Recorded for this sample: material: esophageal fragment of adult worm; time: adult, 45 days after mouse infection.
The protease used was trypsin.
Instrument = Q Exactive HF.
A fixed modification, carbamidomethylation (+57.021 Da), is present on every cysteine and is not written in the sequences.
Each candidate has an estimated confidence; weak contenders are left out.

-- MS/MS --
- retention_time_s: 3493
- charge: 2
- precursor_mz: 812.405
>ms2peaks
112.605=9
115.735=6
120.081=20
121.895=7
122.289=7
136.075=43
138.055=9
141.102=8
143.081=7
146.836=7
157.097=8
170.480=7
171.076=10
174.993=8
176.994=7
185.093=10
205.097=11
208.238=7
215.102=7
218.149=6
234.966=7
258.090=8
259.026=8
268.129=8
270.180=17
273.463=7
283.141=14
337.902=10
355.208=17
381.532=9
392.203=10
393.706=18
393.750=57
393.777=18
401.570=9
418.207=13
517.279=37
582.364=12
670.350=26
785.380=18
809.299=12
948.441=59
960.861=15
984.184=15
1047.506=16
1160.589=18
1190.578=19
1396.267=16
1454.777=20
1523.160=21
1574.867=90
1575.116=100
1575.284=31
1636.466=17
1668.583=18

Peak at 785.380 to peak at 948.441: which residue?
Here the gap is 163.061, a match for tyrosine (Y) with its residue mass of 163.063.

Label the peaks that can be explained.
218.149 -> y2 +AK, 355.208 -> y3 +H, 670.350 -> y6 +SLD, 785.380 -> y7 +D, 948.441 -> y8 +Y, 1047.506 -> y9 +V, 1160.589 -> y10 +L, 171.076 -> b2-18, 120.081 -> F immonium, 136.075 -> Y immonium

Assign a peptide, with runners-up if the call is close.
STGFALVYDSLDHAK
P(correct): 0.99
Lower-ranked matches: nothing close

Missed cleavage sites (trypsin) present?
No missed cleavages.